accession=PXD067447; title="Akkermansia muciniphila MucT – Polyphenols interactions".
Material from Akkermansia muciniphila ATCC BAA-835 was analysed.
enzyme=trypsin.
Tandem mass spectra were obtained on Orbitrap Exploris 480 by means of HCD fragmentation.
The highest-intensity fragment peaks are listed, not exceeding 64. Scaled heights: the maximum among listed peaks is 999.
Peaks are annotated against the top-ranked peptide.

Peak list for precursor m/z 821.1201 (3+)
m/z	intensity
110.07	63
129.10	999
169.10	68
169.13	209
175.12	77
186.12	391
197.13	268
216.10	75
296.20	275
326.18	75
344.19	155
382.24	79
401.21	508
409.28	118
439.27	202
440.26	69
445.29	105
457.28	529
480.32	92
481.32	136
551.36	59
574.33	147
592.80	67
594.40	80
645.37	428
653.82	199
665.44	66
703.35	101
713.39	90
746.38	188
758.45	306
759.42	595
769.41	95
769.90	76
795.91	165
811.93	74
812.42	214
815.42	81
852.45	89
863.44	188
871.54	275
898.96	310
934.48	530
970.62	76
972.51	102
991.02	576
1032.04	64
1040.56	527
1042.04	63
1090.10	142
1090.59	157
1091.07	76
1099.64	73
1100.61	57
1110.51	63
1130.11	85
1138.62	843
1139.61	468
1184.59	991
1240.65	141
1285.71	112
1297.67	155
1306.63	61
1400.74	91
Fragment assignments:
- immonium H, 110.07
- y1-H2O, 129.10
- b2-NH3, 169.10
- internal PV-CO, 169.13
- b2, 186.12
- internal PV, 197.13
- internal PVV, 296.20
- b4, 382.24
- internal PVVL, 409.28
- y4, 445.29
- internal PVVLA, 480.32
- b5, 481.32
- internal PVVLAA, 551.36
- y5, 574.33
- b6, 594.40
- y6, 645.37
- b7, 665.44
- b15^2+, 746.38
- y7, 758.45
- y22^3+, 759.42
- y14^2+, 769.41
- b16^2+, 795.91
- b17^2+, 852.45
- y16^2+, 863.44
- y8, 871.54
- y17^2+, 898.96
- y18^2+, 934.48
- y19^2+, 991.02
- y20-NH3^2+, 1032.04
- y20^2+, 1040.56
- y21^2+, 1090.10
- y10, 1099.64
- y22-NH3^2+, 1130.11
- y22^2+, 1138.62
- y12, 1285.71
- y13, 1400.74
Best hit: GKPVVLAASTHDGEEVLIAEAARK, 99%
PTMs: none | Formula: C107H181N31O35 | Theoretical neutral mass: 2460.3336 Da | Precursor error: +2.0 ppm | Share of listed intensity explained: 64% | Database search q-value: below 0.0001 | From protein: 3-deoxy-D-manno-octulosonic acid transferase (Amuc_0474, B2UNU2) | Residues: 239-262 | Organism: Akkermansia muciniphila